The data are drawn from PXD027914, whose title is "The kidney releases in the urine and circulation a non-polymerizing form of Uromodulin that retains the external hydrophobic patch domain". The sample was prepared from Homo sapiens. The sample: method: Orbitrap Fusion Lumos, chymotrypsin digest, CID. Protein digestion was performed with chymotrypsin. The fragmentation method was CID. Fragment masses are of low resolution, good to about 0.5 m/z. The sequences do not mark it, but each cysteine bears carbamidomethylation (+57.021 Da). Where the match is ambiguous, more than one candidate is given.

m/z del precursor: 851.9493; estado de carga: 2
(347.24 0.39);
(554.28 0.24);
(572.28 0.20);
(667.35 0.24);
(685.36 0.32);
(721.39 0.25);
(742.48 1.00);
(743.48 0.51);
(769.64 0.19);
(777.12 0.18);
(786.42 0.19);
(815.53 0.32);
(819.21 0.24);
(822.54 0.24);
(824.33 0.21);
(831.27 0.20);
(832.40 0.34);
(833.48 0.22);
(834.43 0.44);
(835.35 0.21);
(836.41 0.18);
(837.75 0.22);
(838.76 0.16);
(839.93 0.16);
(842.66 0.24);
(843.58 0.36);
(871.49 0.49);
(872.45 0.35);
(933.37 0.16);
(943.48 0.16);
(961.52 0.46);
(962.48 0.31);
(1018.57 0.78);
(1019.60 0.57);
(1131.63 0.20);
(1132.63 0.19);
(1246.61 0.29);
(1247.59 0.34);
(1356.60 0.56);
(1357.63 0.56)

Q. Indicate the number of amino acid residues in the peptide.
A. 15 amino acid residues.

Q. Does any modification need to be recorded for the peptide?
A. Nope.

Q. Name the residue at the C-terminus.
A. L/I, that is, leucine or isoleucine.

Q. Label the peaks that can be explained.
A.
y3+	347.24
y7+	742.48
y8+	871.49
y9+	1018.57
y10+	1131.63
y11+	1246.61
b5+	572.28
b6+	685.36
b7+	832.40
b8+	961.52
b12+	1356.60
b14++	786.42
b5-H2O+	554.28
b6-H2O+	667.35
b8-H2O+	943.48
y7+ 13C	743.48
b7+ 13C	833.48
y8+ 13C	872.45
b8+ 13C	962.48
y9+ 13C	1019.60
b12+ 13C	1357.63

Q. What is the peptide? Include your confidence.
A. EIDVDIFEPQGISKL
Conf.: 99%

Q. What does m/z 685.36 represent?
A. Peak m/z 685.36 -> b6+: the first 6 residues (EIDVDI), charge 1+.